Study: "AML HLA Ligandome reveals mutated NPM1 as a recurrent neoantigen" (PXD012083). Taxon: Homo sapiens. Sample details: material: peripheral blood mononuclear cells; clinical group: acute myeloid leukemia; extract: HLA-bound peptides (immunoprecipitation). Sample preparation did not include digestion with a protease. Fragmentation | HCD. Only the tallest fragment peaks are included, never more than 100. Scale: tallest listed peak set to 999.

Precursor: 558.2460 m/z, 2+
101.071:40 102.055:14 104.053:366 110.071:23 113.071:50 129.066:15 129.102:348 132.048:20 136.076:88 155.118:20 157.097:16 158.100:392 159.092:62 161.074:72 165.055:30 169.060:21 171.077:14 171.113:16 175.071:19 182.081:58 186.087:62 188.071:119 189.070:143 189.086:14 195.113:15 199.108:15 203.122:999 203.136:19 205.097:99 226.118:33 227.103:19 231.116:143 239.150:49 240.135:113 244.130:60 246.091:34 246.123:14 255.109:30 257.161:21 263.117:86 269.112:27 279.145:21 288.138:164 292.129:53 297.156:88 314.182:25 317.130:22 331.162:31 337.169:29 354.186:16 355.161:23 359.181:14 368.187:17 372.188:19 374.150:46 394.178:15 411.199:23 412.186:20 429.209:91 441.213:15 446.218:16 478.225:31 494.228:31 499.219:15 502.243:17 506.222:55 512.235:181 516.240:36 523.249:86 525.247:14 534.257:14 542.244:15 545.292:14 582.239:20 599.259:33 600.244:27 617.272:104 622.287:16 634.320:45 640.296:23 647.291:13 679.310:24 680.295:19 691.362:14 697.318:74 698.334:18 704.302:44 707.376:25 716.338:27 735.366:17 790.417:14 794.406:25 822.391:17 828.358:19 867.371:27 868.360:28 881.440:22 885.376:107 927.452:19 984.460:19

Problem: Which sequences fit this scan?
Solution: MVGMGQKDSY
Confidence: 99%

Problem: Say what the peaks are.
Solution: 101.071 Imm-Q; 104.053 Imm-M; 129.102 int VG-CO; 136.076 Imm-Y; 157.097 int VG; 161.074 int GM-CO; 182.081 y1; 186.087 int GQ; 189.070 int GM; 203.122 a2; 231.116 b2; 244.130 int KD; 246.091 int GMG; 257.161 int QK; 269.112 y2; 288.138 b3; 314.182 int GQK; 317.130 int MGQ; 331.162 int KDS; 372.188 int QKD; 374.150 int GMGQ; 429.209 int GQKD; 494.228 y4-H2O; 512.235 y4; 622.287 y5-H2O; 640.296 y5; 679.310 y6-H2O; 680.295 y6-NH3; 697.318 y6; 828.358 y7; 867.371 y8-H2O; 868.360 y8-NH3; 885.376 y8

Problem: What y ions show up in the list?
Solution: y1, y2, y4, y5, y6, y7 and y8.

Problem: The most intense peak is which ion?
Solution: The ion at m/z 203.122 is a2, corresponding to the first 2 residues (MV), charge 1+, minus CO.

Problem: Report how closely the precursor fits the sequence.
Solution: Calculated m/z: 558.2466; error: -1.1 ppm.

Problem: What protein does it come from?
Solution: Actin, cytoplasmic 2 (ACTG1, P63261), residues 44 to 53 (shared; other genes: 5).